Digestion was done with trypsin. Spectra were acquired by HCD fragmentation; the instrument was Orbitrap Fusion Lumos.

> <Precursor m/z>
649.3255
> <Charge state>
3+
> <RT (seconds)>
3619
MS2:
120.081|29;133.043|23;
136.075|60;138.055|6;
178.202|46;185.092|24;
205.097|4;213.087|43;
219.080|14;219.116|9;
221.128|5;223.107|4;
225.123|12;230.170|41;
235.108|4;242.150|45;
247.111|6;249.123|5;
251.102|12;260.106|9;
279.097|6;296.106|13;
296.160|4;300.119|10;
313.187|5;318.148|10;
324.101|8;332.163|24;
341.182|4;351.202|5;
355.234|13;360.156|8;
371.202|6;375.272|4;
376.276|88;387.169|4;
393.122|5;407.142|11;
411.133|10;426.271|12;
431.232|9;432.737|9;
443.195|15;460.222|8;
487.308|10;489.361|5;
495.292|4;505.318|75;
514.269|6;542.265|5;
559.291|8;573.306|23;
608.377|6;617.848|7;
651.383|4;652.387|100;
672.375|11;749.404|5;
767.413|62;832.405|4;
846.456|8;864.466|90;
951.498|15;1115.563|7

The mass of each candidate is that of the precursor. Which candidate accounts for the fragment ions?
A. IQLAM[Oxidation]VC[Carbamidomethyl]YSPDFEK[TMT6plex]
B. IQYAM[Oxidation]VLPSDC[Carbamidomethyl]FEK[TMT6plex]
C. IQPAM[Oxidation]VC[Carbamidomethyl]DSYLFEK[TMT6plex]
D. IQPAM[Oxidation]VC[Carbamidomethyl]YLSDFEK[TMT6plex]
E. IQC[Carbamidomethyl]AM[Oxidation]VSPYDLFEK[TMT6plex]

The answer is A, IQLAM[Oxidation]VC[Carbamidomethyl]YSPDFEK[TMT6plex]. In terms of matched b and y ions, the counts are 13 for A, 4 for B, 4 for C, 5 for D and 4 for E.

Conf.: 0.99
Assignments:
120.081,immonium F
133.043,immonium C(cam)
136.075,immonium Y
185.092,internal SP
213.087,internal PD
219.080,internal AM[Oxidation]
219.116,internal M[Oxidation]V-CO
223.107,internal YS-CO
225.123,b2-NH3
230.170,tag ion
242.150,b2
247.111,internal M[Oxidation]V
251.102,internal YS
260.106,internal VC[Carbamidomethyl]
296.106,internal C[Carbamidomethyl]Y-CO
300.119,internal SPD
313.187,internal QLA
318.148,internal AM[Oxidation]V
324.101,internal C[Carbamidomethyl]Y
332.163,internal LAM[Oxidation]
355.234,b3
360.156,internal PDF
376.276,y1
393.122,internal C[Carbamidomethyl]YS-H2O
407.142,internal M[Oxidation]VC[Carbamidomethyl]
411.133,internal C[Carbamidomethyl]YS
426.271,b4
431.232,internal LAM[Oxidation]V
432.737,y5²⁺
460.222,internal QLAM[Oxidation]
487.308,y2-H2O
505.318,y2
573.306,b5
608.377,b6-CH4SO
652.387,y3
672.375,b6
749.404,y4-H2O
767.413,y4
832.405,b7
846.456,y5-H2O
864.466,y5
951.498,y6